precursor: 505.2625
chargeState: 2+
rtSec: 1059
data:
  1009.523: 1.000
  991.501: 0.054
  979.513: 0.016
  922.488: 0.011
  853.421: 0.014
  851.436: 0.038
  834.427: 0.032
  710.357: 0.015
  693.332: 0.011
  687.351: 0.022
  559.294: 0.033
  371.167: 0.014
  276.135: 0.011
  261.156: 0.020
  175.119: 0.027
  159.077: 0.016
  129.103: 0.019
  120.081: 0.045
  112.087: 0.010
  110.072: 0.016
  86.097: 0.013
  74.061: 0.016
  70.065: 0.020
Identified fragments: parent at 1009.523; imm F at 120.081; y7 at 851.436; y5-NH3 at 559.294; y7-NH3 at 834.427; y1 at 175.119; y6-NH3 at 687.351; b2 at 159.077; y8 at 922.488; imm R-NH3 at 112.087
Call: SAFQSARSR (prob. 0.90)
Modifications: none | Elemental formula: C41H68N16O14 | Monoisotopic mass: 1008.5101 Da | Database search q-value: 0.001 | Protein match: Prickle-like protein 1 (PRICKLE1, Q96MT3) | Organism: Homo sapiens | Precursor neutral mass: 1008.510 Da

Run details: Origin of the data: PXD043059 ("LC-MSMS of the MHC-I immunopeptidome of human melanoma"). Sample source (organism): Homo sapiens. Experimental condition: extract: MHC class I immunoprecipitated peptides. The spectra come from peptides that were not subjected to protease digestion. The spectra were recorded on orbitrap.